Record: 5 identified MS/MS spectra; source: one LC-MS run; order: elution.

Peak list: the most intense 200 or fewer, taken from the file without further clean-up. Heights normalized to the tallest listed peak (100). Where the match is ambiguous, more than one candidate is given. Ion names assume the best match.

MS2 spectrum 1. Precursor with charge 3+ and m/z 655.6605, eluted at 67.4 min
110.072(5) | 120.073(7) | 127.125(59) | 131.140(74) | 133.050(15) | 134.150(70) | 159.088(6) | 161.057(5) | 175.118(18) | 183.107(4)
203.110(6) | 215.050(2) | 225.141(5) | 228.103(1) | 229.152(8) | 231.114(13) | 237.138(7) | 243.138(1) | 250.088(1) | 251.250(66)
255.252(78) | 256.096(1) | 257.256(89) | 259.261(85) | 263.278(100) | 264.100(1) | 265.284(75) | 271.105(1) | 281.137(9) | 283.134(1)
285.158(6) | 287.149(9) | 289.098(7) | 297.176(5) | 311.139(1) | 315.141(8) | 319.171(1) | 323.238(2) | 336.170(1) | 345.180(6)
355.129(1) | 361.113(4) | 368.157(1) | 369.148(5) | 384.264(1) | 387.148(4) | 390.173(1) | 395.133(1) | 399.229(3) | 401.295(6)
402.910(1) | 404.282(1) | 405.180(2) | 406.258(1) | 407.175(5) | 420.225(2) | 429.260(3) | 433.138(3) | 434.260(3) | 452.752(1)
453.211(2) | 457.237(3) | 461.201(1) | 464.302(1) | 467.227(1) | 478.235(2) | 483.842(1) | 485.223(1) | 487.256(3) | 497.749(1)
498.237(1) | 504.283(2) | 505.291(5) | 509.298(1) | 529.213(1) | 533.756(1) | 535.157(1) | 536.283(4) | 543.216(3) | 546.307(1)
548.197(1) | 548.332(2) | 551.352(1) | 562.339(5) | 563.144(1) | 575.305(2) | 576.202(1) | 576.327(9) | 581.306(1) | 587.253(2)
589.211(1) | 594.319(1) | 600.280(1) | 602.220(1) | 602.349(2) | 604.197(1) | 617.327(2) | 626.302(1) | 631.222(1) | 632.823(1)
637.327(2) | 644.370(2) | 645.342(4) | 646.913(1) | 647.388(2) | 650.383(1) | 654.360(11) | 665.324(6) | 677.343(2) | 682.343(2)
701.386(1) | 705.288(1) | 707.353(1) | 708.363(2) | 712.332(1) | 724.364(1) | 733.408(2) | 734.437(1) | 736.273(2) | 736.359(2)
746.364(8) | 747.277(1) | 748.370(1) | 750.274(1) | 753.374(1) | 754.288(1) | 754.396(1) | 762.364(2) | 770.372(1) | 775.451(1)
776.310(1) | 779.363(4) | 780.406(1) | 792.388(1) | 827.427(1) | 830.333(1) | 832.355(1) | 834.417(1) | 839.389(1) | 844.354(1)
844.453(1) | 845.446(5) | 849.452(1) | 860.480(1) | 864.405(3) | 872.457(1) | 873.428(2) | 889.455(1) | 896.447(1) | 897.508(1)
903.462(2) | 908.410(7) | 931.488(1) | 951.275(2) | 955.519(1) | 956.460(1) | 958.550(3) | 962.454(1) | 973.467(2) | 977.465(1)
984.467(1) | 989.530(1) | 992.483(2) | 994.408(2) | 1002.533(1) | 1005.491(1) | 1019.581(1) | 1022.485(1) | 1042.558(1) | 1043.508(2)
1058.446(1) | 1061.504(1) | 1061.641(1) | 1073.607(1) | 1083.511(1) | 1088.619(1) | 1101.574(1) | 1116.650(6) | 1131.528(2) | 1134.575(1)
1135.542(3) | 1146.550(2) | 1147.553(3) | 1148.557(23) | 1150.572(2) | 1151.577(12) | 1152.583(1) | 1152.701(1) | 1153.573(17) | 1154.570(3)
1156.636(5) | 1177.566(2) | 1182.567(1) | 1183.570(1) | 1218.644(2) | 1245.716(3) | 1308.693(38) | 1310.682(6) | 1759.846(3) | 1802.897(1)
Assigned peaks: 175.12 = y1 | 617.33 = y5 | 746.36 = y6 | 845.45 = y7 | 487.26 = y8 2+ | 434.26 = b1 | 505.29 = b2 | 576.33 = b3 | 736.36 = b4 | 864.41 = b5 | 992.48 = b6 | 827.43 = y7-H2O | 956.46 = y8-NH3 | 478.24 = y8-H2O 2+ | 406.26 = a1 | 548.33 = a3 | 708.36 = a4 | 127.13 = tag reporter | 131.14 = tag reporter | 134.15 = tag reporter
Candidate sequences: {"(+304.21)-EAAC(+57.02)QQQVEIEEAR": "fairly high, 90%"}
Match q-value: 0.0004

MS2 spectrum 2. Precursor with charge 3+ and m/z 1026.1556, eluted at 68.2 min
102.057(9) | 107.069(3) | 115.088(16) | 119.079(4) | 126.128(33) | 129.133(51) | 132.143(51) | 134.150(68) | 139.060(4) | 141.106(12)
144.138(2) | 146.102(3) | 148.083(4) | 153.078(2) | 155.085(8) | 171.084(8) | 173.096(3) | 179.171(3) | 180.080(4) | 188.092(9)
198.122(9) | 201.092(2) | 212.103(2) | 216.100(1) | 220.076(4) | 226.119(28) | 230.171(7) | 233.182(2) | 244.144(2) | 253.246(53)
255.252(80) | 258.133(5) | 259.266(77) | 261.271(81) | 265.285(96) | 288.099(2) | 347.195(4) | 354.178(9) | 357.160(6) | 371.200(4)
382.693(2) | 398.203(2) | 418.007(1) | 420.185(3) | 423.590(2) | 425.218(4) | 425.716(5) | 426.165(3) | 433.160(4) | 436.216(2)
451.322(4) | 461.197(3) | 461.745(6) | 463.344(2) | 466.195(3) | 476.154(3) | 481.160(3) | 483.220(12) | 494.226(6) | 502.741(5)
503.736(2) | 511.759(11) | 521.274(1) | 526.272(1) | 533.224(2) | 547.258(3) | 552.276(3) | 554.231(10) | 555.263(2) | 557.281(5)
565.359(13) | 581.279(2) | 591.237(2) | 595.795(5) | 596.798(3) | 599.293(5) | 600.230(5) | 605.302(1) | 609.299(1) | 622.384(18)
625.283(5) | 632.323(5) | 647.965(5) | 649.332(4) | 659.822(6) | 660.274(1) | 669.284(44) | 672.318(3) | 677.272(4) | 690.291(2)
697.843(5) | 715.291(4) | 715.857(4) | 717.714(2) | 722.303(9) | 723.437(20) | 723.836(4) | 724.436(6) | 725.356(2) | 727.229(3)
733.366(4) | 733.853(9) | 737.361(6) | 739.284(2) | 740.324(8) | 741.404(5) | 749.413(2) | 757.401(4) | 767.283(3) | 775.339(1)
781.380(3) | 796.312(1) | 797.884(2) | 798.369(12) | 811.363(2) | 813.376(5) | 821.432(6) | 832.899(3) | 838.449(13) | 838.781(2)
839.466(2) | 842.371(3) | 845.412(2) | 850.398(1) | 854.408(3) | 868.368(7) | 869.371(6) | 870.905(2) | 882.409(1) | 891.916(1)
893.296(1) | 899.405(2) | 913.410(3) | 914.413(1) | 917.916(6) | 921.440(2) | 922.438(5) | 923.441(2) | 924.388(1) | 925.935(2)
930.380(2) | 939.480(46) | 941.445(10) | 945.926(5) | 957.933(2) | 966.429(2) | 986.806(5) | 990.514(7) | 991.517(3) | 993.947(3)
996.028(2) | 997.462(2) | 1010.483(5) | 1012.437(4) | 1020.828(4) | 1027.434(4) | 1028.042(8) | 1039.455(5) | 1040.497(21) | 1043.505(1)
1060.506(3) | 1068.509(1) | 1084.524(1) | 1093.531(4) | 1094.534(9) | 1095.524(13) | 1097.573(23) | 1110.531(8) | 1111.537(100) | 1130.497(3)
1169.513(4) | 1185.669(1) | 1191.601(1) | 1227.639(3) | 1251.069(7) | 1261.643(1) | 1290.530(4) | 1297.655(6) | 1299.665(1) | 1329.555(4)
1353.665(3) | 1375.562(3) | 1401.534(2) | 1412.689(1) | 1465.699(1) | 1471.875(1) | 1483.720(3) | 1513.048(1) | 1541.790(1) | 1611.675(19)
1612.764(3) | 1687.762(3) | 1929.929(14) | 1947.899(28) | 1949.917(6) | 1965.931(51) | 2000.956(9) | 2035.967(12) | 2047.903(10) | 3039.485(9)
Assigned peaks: 451.32 = y1 | 565.36 = y2 | 622.38 = y3 | 723.44 = y4 | 838.45 = y5 | 1097.57 = y8 | 1297.66 = y10 | 649.33 = y10 2+ | 1412.69 = y11 | 1483.72 = y12 | 1612.76 = y13 | 870.91 = y14 2+ | 1965.93 = y16 | 552.28 = b2 | 781.38 = b4 | 1040.50 = b7 | 1111.54 = b8 | 821.43 = y5-NH3 | 461.75 = y6-NH3 2+ | 605.30 = y9-NH3 2+ | 697.84 = y11-H2O 2+ | 1465.70 = y12-H2O | 733.37 = y12-H2O 2+ | 733.85 = y12-NH3 2+ | 797.88 = y13-H2O 2+ | 798.37 = y13-NH3 2+ | 925.94 = y15-H2O 2+ | 1947.90 = y16-H2O | 1010.48 = y17-NH3 2+ | 1060.51 = y18-H2O 2+ | 850.40 = b5-H2O | 921.44 = b6-H2O | 922.44 = b6-NH3 | 1093.53 = b8-H2O | 354.18 = internal-PQQ | 398.20 = internal-TAPQ | 483.22 = internal-PQQE | 669.28 = internal-PQQEAD | 126.13 = tag reporter | 129.13 = tag reporter | 132.14 = tag reporter | 134.15 = tag reporter | 724.44 = y4 iso1 | 923.44 = b6-NH3 iso1
Candidate sequences: {"(+304.21)-SC(+57.02)TQSATAPQQEADAEASTDTGNK(+304.21)": "fairly high, 90%"}
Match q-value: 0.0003

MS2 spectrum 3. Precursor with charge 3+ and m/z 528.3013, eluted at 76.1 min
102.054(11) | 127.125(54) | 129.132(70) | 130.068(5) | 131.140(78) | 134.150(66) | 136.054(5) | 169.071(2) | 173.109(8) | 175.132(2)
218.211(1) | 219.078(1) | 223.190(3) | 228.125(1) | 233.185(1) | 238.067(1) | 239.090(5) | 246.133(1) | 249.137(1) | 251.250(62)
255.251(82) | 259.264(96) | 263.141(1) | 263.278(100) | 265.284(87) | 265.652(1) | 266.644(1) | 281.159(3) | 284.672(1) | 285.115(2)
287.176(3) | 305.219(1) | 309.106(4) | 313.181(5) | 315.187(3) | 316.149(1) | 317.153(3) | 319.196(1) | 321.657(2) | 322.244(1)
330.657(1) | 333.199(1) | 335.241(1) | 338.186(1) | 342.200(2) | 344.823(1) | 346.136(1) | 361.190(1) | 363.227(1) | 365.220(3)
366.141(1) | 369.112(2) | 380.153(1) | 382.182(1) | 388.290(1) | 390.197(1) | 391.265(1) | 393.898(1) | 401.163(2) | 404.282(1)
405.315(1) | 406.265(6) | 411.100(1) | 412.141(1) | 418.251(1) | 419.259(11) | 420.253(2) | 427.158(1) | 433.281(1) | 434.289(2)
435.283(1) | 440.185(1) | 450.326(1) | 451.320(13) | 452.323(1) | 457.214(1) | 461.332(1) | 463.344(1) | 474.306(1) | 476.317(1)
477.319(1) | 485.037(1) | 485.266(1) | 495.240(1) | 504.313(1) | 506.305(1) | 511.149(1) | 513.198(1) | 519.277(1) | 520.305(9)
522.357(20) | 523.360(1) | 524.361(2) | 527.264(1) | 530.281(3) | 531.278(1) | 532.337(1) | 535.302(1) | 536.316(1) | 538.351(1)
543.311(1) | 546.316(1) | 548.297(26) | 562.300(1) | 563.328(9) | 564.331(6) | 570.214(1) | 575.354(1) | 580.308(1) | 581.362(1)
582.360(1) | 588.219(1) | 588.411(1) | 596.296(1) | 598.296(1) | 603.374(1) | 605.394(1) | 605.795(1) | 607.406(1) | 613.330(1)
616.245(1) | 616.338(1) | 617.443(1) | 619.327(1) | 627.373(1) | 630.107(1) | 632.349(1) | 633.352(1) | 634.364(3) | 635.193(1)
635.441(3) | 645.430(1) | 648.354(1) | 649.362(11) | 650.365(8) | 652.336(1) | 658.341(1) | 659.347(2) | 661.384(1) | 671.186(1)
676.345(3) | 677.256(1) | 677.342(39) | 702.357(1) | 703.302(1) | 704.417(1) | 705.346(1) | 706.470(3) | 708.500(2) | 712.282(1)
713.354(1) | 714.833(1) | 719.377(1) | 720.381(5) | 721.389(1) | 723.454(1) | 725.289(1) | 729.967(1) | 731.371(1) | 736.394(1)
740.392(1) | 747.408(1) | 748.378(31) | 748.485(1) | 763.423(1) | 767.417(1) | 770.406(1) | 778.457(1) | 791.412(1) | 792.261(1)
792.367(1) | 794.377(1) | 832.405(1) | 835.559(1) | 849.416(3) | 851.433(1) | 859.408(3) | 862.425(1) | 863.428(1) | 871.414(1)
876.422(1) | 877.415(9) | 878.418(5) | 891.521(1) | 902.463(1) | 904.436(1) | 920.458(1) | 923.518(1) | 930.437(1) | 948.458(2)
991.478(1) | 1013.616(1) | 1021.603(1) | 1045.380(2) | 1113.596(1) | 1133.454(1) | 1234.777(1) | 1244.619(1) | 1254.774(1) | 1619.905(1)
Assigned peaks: 451.32 = y1 | 522.36 = y2 | 635.44 = y3 | 419.26 = b1 | 548.30 = b2 | 677.34 = b3 | 748.38 = b4 | 877.42 = b5 | 948.46 = b6 | 434.29 = y1-NH3 | 859.41 = b5-H2O | 391.27 = a1 | 520.31 = a2 | 720.38 = a4 | 920.46 = a6 | 401.16 = internal-EAEA | 102.05 = imm(E) | 127.13 = tag reporter | 129.13 = tag reporter | 131.14 = tag reporter | 134.15 = tag reporter | 452.32 = y1 iso1 | 523.36 = y2 iso1 | 721.39 = a4 iso1 | 878.42 = b5 iso1
Candidate sequences: {"(+304.21)-NEEAEALAK(+304.21)": "high, 99%"}
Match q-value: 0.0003

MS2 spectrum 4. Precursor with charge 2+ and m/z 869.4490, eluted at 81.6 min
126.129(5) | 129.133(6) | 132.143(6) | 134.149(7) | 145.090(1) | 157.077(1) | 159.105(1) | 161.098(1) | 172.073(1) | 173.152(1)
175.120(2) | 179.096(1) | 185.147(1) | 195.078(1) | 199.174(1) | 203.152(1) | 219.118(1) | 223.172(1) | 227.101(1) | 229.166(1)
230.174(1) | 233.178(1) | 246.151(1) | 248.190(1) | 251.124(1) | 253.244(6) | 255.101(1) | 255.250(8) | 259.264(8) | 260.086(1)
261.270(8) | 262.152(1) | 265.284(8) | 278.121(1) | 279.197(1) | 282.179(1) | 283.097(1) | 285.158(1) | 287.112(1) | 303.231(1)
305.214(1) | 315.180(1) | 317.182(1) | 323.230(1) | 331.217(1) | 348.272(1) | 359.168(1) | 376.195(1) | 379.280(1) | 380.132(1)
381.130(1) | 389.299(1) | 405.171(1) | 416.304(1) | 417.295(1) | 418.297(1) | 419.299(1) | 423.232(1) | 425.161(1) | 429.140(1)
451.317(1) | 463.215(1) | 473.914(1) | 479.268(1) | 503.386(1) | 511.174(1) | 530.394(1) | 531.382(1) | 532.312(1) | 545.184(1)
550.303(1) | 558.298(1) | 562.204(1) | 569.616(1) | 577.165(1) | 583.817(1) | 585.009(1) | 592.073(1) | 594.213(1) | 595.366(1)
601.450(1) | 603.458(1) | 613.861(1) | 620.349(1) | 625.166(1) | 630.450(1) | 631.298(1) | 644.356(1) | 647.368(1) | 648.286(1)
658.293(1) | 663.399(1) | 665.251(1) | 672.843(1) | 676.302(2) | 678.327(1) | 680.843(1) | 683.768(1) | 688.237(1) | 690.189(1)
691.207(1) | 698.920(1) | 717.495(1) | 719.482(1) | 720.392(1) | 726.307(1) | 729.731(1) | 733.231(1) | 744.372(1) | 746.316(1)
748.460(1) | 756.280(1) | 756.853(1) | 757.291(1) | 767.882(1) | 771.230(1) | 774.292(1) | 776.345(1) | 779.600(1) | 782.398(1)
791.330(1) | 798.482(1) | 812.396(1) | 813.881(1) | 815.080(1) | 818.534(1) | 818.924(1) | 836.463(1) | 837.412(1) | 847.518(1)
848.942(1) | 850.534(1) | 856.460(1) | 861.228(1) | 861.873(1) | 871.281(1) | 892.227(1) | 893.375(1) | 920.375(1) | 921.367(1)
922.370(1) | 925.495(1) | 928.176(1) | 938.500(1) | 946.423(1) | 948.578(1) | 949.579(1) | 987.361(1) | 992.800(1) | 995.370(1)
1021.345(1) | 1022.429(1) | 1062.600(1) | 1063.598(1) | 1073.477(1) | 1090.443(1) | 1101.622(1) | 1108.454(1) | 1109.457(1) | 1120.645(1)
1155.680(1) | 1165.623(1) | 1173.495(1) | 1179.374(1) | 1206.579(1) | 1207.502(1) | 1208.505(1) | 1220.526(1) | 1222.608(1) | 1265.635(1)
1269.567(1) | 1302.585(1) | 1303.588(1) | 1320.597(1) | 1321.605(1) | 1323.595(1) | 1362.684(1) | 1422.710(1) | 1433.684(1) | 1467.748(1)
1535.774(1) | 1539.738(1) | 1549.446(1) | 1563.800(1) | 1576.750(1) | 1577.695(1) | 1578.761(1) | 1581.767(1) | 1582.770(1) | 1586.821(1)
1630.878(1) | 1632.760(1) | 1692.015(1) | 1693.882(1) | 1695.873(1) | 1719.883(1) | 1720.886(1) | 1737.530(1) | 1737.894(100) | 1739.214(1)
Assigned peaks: 175.12 = y1 | 262.15 = y2 | 376.20 = y3 | 676.30 = y6 | 791.33 = y7 | 920.38 = y8 | 1108.45 = y10 | 1207.50 = y11 | 1320.60 = y12 | 418.30 = b1 | 531.38 = b2 | 630.45 = b3 | 717.50 = b4 | 818.53 = b5 | 1062.60 = b7 | 1362.68 = b10 | 1563.80 = b12 | 359.17 = y3-NH3 | 658.29 = y6-H2O | 774.29 = y7-NH3 | 1090.44 = y10-H2O | 1302.59 = y12-H2O | 1101.62 = b8-H2O | 503.39 = a2 | 1737.89 = prec | 305.21 = tag ion | 126.13 = tag reporter | 129.13 = tag reporter | 132.14 = tag reporter | 134.15 = tag reporter | 419.30 = b1 iso1 | 1063.60 = b7 iso1 | 1109.46 = y10 iso1 | 1208.51 = y11 iso1 | 1303.59 = y12-H2O iso1
Candidate sequences: {"(+304.21)-LLVSTEDGNENSR": "fairly high, 90%"}
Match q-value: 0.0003

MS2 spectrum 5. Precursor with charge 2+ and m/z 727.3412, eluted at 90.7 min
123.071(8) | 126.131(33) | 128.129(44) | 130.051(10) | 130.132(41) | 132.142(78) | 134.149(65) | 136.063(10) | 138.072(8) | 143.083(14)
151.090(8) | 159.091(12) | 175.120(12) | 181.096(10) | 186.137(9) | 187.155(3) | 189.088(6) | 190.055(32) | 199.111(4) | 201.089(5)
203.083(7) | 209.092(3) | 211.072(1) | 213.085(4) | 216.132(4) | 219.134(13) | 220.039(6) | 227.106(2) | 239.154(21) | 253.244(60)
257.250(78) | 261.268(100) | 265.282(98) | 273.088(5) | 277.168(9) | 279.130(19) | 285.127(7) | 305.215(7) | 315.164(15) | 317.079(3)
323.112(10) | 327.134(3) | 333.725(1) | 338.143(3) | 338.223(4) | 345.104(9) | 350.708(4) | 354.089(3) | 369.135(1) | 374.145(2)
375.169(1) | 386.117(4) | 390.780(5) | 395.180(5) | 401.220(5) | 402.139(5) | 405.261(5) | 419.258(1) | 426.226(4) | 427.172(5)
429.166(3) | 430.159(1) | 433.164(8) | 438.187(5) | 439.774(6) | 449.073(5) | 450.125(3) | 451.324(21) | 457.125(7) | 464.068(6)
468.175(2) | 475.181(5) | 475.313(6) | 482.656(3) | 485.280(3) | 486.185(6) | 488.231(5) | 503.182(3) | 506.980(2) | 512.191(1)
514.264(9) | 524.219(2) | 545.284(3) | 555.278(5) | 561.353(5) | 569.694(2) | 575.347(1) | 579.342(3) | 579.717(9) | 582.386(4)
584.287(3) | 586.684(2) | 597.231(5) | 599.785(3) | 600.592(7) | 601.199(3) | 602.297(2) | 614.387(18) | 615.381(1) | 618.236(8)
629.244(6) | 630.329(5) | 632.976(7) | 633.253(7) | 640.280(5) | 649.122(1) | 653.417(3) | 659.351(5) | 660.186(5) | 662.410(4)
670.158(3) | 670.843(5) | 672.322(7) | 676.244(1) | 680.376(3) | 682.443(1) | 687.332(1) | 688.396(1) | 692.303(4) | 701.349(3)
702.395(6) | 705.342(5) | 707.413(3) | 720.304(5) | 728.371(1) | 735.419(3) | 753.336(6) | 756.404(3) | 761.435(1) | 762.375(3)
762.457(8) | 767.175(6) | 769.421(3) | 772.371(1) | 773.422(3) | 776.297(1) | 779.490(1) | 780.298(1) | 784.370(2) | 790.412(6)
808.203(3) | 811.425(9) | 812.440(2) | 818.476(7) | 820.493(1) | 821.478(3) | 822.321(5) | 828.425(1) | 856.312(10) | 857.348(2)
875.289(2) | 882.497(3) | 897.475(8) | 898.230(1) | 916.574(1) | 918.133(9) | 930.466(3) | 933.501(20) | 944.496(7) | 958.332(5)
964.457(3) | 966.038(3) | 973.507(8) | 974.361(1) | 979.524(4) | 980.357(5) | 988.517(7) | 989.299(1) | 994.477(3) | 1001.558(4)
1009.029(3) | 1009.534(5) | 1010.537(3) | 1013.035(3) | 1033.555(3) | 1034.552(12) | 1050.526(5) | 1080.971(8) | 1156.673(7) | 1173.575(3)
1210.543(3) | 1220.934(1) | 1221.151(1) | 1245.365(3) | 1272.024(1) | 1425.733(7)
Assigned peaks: 451.32 = y1 | 614.39 = y2 | 818.48 = y4 | 933.50 = y5 | 1034.55 = y6 | 190.06 = b1 | 227.11 = b2-CH4SO | 273.09 = b2-H2O | 402.14 = b3-H2O | 503.18 = b4-H2O | 629.24 = b6-CH4SO | 305.22 = tag ion | 126.13 = tag reporter | 128.13 = tag reporter | 130.13 = tag reporter | 132.14 = tag reporter | 134.15 = tag reporter
Candidate sequences: {"(+42.01)-M(+15.99)TETDGFYK(+304.21)": "fairly high, 90%"}
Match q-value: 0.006

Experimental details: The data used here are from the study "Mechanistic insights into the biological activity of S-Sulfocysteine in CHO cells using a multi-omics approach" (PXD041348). The sample was taken from Cricetulus griseus. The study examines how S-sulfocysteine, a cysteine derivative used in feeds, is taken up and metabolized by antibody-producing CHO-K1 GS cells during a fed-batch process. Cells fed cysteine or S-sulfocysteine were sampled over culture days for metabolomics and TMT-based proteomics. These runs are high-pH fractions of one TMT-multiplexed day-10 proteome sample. Digestion was done with trypsin. The instrument used was timsTOF Pro.